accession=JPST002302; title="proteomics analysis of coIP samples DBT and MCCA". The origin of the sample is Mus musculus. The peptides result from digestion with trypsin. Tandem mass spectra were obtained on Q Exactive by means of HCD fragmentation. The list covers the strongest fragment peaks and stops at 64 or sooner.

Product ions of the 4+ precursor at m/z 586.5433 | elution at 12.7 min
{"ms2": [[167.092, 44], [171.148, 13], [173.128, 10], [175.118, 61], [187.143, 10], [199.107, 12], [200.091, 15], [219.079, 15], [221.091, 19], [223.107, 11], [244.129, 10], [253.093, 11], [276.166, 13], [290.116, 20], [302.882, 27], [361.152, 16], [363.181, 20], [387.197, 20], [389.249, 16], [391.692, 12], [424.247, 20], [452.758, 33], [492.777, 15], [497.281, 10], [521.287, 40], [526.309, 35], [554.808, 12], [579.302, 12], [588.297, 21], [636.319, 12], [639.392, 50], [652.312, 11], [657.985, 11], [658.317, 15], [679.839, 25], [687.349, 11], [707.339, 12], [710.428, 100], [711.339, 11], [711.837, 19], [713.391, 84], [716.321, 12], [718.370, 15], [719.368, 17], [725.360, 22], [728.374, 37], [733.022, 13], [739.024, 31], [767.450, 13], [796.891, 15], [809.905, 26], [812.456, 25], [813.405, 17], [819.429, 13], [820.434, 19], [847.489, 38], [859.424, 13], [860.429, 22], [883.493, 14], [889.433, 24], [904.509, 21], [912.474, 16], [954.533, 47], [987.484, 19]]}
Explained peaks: 175.118 -> y1 +R; 276.166 -> y2 +T; 389.249 -> y3 +L; 526.309 -> y4 +H; 639.392 -> y5 +L; 710.428 -> y6 +A; 847.489 -> y7 +H; 424.247 -> y7^2; 521.287 -> y8^2 +H[Carbamidomethyl]; 636.319 -> y10^2 +DD; 728.374 -> y12^2 +AL; 809.905 -> y13^2 +Y; 657.985 -> y16^3 +TDH; 739.024 -> y19^3 +SGV; 588.297 -> b6; 725.360 -> b7 +H; 363.181 -> b7^2; 652.312 -> b17^3; 719.368 -> y12-H2O^2; 199.107 -> b2-NH3; 707.339 -> b7-H2O; 244.129 -> int SGV; 253.093 -> int DH; 658.317 -> y16^3 13C
Top hit: KSGVTDHYALDDH[Carbamidomethyl]HALHLTR
Confidence: low, 40%
Next best: KSGVTDHYALDDHH[Carbamidomethyl]ALHLTR (very low, 25%)
The fragments leave the site open.
Neutral mass: 2342.144 Da